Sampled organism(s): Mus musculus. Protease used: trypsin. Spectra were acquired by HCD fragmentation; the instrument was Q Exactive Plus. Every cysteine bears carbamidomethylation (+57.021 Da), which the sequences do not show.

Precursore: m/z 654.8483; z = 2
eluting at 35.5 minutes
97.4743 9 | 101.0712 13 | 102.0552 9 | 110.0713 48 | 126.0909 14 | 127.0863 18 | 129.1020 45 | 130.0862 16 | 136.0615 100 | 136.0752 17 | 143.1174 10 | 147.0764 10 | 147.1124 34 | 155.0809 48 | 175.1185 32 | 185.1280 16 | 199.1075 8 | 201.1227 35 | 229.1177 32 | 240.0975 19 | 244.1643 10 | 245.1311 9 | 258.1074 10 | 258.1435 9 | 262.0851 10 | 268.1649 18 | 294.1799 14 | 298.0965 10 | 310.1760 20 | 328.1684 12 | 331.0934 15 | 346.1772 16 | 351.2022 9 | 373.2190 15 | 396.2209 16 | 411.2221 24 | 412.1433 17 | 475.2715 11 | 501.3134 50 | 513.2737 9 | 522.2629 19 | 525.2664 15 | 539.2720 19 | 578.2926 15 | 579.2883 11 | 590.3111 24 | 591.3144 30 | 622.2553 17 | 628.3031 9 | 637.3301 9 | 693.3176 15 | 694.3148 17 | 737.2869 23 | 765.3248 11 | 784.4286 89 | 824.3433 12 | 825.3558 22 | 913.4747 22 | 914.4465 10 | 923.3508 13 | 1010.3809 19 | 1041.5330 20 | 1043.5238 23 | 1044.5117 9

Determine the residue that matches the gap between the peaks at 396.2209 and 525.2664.
Gap of 129.0455 observed, consistent with residue mass 129.0426 for glutamate (E).

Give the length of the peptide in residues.
Peptide length = 12 residues.

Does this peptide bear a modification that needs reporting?
None.

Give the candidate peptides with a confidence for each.
PGIQEPADKPTR (confidence 99%)

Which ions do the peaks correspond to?
imm. Q = 101.0712, imm. E = 102.0552, a2 = 127.0863, b2 = 155.0809, y1 = 175.1185, b3 = 268.1649, y3 = 373.2190, b4 = 396.2209, y4 = 501.3134, b5 = 525.2664, y7 = 784.4286, y8 = 913.4747, y9 = 1041.5330

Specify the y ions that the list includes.
y1, y3, y4, y7, y8 and y9.

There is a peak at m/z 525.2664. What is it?
The peak at m/z 525.2664 is b5: the first 5 residues (PGIQE), charge 1+.

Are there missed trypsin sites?
No missed cleavages.